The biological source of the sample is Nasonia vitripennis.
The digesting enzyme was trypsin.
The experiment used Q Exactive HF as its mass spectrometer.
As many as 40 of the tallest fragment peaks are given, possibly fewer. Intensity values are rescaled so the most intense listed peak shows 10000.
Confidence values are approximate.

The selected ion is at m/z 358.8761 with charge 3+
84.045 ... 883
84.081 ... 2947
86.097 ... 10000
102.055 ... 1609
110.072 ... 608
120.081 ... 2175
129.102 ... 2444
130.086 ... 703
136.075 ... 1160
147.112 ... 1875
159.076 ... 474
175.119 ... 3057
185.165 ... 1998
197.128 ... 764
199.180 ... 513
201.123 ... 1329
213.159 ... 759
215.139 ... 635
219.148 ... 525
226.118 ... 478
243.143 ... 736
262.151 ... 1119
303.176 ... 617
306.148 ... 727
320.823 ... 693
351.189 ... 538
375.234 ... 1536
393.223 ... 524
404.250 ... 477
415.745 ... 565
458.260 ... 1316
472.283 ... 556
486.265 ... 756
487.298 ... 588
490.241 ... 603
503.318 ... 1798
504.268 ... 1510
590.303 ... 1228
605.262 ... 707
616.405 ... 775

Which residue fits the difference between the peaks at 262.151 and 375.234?
Gap 113.083: leucine or isoleucine (L/I), residue mass 113.084.

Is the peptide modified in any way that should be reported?
Negative.

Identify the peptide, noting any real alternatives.
KSEILELSR
Match probability: 99%

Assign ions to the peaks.
m/z 175.119: y1 +R
m/z 262.151: y2 +S
m/z 375.234: y3 +L
m/z 458.260: b4
m/z 486.265: y4-H2O
m/z 84.045: Imm-E-H2O
m/z 84.081: Imm-K-NH3
m/z 86.097: Imm-L/I
m/z 102.055: Imm-E